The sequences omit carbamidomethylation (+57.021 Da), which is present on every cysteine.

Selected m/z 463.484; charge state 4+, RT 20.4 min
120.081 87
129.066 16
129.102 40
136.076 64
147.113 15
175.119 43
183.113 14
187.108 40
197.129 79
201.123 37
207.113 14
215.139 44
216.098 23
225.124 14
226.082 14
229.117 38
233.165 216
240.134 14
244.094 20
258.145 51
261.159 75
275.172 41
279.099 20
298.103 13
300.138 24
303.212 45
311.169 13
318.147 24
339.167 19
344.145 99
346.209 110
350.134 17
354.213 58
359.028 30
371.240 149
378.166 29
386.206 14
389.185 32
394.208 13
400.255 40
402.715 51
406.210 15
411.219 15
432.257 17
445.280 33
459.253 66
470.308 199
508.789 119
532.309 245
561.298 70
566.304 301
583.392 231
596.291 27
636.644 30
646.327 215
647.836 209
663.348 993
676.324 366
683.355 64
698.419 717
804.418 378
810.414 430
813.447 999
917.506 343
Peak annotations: 136.076: immonium Y, 175.119: y1, 215.139: a2, 225.124: b2-H2O, 303.212: y2, 339.167: b3-H2O, 350.134: int. AYD, 378.166: int. YDV, 402.715: y6^2, 432.257: y3, 459.253: y7^2, 508.789: y8^2, 561.298: y4, 566.304: y9^2, 647.836: y10^2, 676.324: y5, 683.355: y11^2, 804.418: y6, 917.506: y7
What it could be:
- EINEAYDVLKDEEKR [confident]
Modified residues: none | Calculated mass: 1849.9058 Da | Bonds covered: 11 of 14 | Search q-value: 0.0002 | Observed mass: 1849.907 Da

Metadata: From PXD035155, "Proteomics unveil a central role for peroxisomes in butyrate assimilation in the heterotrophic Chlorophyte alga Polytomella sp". The sample was taken from Polytomella sp. SAG 198.80. Recorded for this sample: strain: SAG 198.80; material: cells; medium: HBP medium with butyrate (1 gC/L); time: exponential growth phase. Digestion of the proteins employed trypsin. MS instrument: Q Exactive HF.